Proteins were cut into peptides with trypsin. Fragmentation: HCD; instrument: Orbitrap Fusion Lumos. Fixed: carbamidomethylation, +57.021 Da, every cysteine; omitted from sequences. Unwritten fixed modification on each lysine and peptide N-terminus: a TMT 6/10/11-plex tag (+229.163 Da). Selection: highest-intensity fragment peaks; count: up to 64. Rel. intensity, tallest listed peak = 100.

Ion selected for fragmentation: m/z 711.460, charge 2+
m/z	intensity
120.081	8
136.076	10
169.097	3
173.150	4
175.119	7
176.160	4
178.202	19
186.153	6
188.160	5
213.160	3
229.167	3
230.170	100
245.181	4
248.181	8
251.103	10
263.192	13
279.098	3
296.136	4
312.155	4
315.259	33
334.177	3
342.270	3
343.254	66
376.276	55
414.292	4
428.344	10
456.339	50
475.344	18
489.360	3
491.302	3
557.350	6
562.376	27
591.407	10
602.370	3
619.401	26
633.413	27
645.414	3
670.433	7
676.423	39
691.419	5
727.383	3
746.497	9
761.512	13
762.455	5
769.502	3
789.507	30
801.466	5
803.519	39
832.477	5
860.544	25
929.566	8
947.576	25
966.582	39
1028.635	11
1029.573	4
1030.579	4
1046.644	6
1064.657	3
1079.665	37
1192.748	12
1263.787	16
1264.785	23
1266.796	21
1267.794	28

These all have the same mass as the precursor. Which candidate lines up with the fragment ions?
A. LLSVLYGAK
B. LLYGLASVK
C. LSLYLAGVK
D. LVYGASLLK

B, which is LLYGLASVK. Matched b and y ions per candidate: 6 for A, 16 for B, 6 for C and 5 for D.

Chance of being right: 99%
Ions assigned: 376.28 is y1 | 475.34 is y2 | 562.38 is y3 | 633.41 is y4 | 746.50 is y5 | 803.52 is y6 | 966.58 is y7 | 1079.67 is y8 | 343.25 is b1 | 456.34 is b2 | 619.40 is b3 | 676.42 is b4 | 789.51 is b5 | 860.54 is b6 | 947.58 is b7 | 1046.64 is b8 | 929.57 is b7-H2O | 1028.64 is b8-H2O | 315.26 is a1 | 428.34 is a2 | 591.41 is a3 | 761.51 is a5 | 334.18 is int LYG | 136.08 is Imm-Y | 230.17 is intact tag